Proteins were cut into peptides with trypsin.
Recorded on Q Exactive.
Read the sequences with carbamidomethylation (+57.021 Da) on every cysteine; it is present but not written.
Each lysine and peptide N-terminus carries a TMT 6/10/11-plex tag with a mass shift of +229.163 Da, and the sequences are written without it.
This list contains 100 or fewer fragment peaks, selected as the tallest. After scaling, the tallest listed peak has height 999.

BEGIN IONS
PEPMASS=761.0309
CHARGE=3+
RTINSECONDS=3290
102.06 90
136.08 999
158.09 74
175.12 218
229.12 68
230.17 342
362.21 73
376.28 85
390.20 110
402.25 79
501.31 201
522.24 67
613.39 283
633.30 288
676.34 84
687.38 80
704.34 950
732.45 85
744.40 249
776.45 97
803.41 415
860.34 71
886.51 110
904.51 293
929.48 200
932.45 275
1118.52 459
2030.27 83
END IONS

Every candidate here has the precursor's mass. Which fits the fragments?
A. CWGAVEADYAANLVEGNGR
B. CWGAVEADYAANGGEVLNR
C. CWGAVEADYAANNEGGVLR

The peptide is CWGAVEADYAANGGEVLNR (B).

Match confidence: firm
Fragment assignments: immonium E = 102.06, immonium Y = 136.08, y1-NH3 = 158.09, y1 = 175.12, int. VE = 229.12, cleaved tag = 230.17, a1 = 362.21, b1 = 390.20, y3 = 402.25, y4 = 501.31, b3 = 633.30, a4 = 676.34, y6 = 687.38, b4 = 704.34, y7 = 744.40, b5 = 803.41, y9 = 929.48, b6 = 932.45, b8 = 1118.52